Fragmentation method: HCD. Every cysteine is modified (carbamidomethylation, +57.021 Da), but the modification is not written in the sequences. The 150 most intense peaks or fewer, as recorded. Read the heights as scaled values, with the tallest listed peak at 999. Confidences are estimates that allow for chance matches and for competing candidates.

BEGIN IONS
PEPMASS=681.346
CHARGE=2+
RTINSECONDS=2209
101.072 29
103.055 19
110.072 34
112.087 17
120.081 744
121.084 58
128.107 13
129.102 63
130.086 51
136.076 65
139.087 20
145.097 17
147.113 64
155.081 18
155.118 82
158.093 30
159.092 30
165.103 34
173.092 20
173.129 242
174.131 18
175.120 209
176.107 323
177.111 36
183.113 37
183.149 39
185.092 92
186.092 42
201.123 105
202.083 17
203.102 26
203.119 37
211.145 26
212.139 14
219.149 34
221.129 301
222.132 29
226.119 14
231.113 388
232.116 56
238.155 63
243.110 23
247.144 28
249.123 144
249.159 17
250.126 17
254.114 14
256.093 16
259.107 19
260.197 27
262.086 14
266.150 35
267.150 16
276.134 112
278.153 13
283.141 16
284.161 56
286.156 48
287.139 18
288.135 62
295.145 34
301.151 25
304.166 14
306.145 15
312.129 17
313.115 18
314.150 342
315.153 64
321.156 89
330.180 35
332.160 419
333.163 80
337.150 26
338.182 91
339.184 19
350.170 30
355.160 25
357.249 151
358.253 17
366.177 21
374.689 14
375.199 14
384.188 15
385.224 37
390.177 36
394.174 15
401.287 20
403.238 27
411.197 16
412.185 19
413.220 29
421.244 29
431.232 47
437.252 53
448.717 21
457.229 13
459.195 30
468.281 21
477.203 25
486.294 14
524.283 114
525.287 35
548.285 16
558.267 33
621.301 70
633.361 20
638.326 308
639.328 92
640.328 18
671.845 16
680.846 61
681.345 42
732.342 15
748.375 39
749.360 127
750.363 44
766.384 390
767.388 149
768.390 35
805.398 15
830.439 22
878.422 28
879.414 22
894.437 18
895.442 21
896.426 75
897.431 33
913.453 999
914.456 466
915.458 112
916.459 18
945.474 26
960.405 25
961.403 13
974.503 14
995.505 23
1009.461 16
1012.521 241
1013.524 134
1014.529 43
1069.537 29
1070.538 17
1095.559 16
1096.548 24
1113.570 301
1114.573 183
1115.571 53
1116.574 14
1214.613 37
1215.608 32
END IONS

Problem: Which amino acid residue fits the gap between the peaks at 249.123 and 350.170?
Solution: Spacing 101.047 -> threonine (T), residue mass 101.048.

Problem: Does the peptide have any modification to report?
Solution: None.

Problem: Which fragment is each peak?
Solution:
ion	m/z
y1 +R	175.120
y2 +Y	338.182
y3 +V	437.252
y4 +S	524.283
y5 +N	638.326
y6 +Q	766.384
y7 +F	913.453
y7++	457.229
y8 +V	1012.521
y9 +T	1113.570
y10 +T	1214.613
b2 +FT	249.123
b3 +T	350.170
y1-NH3	158.093
y2-NH3	321.156
y5-NH3	621.301
y6-H2O	748.375
y6-NH3	749.360
y6-H2O++	374.689
y7-H2O	895.442
y7-NH3	896.426
y7-NH3++	448.717
y9-H2O	1095.559
y9-NH3	1096.548
y9-H2O++	548.285
b2-H2O	231.113
b3-H2O	332.160
b4-H2O	431.232
a2	221.129
precursor++	681.345
int TV-CO	173.129
int TV-H2O	183.113
int TT-H2O	185.092
int TV	201.123
int NS	202.083
int TT	203.102
int VF-CO	219.149
int QN	243.110
int VF	247.144
int FQ	276.134
int NSV-H2O	283.141
int NSV	301.151
int FQN	390.177
imm(Q)	101.072
imm(R-NH3)	112.087
imm(F)	120.081
imm(Y)	136.076
imm(F) M+1	121.084
int TV-CO M+1	174.131
a2 M+1	222.132
b2-H2O M+1	232.116
b2 M+1	250.126
b3-H2O M+1	333.163
y2 M+1	339.184
y4 M+1	525.287
y5 M+1	639.328
y5 M+2	640.328
y6-NH3 M+1	750.363
y6 M+1	767.388
y6 M+2	768.390
y7-NH3 M+1	897.431
y7 M+1	914.456
y7 M+2	915.458
y7 M+3	916.459
y8 M+1	1013.524
y8 M+2	1014.529
y9 M+1	1114.573
y9 M+2	1115.571
y9 M+3	1116.574
y10 M+1	1215.608

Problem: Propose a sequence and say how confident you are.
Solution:
- FTTVFQNSVYR	0.99

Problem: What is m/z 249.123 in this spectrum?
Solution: m/z 249.123, ion b2, the first 2 residues (FT), charge 1+.

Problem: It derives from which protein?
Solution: Probable C-mannosyltransferase DPY19L2 (DPY19L2, Q6NUT2), residues 743 to 753.

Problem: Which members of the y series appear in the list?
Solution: y1, y2, y3, y4, y5, y6, y7, y8, y9 and y10.

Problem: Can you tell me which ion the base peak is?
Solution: m/z 913.453 = y7; the last 7 residues (FQNSVYR), charge 1+.